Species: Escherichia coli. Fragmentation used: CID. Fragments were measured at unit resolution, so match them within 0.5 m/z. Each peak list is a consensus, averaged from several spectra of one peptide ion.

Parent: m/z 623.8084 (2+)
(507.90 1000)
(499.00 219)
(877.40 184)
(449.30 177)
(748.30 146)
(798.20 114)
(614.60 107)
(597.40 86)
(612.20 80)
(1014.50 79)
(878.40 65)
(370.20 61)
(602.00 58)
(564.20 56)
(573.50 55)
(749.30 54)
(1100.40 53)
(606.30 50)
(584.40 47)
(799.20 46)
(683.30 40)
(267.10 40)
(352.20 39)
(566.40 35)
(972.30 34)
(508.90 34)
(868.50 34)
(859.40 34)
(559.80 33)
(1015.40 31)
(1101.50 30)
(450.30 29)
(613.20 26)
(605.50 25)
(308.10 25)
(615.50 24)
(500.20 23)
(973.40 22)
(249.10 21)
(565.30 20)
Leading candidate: TMHEIADSSKK
Confidence: secure
Also possible: n/a
Elemental formula: C51H87N15O19S; Protein match: Methyl-accepting chemotaxis protein II (tar, P07017); Taxon: Escherichia coli; Stretches of unproven order: T1-M2
Peak assignments:
| m/z | ion |
|---|---|
| 352.20 | b3-18 |
| 370.20 | b3 |
| 449.30 | y4 |
| 450.30 | y4 isotope |
| 499.00 | b4 |
| 507.90 | y9^2 |
| 564.20 | y5 |
| 565.30 | y5 isotope |
| 612.20 | b5 |
| 613.20 | b5 isotope |
| 614.60 | precursor-18^2 |
| 683.30 | b6 |
| 748.30 | y7 |
| 749.30 | y7 isotope |
| 798.20 | b7 |
| 799.20 | b7 isotope |
| 859.40 | y8-18 |
| 877.40 | y8 |
| 878.40 | y8 isotope |
| 972.30 | b9 |
| 973.40 | b9 isotope |
| 1014.50 | y9 |
| 1015.40 | y9 isotope |
| 1100.40 | b10 |
| 1101.50 | b10 isotope |